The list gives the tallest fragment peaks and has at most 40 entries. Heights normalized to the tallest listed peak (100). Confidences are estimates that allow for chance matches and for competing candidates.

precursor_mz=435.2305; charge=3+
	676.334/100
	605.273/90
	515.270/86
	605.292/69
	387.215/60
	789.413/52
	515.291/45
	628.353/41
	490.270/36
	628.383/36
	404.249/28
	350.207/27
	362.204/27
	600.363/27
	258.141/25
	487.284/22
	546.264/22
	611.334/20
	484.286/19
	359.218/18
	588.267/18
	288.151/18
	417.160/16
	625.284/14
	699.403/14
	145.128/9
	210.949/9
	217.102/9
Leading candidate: RMVQLADQSQK (confidence 99%)
Mods: none | Calculated mass: 1302.6714 Da | Explained intensity: 66% | Bonds covered: 7 of 10 | Source protein: Synaptosomal-associated protein 25 (D915_003607, A0A4E0RUA2) | Organism: Fasciola hepatica | Measured neutral mass: 1302.670 Da
Labelled peaks: {"258.141": "b4(2+)", "288.151": "b2", "350.207": "b6(2+)", "359.218": "a3", "362.204": "y3", "387.215": "b3", "487.284": "a4", "490.270": "y4", "515.270": "b4", "588.267": "y5-NH3", "605.292": "y5", "611.334": "b5-NH3", "628.353": "b5", "676.334": "y6", "699.403": "b6", "789.413": "y7"}

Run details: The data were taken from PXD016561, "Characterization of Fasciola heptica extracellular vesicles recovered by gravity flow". The sample was sourced from Fasciola hepatica. Recorded for this sample: material: extracellular vesicles from excretory-secretory products; time: adult stage, 5 h culture; extract: gravity flow dialysis isolation. Protease: trypsin.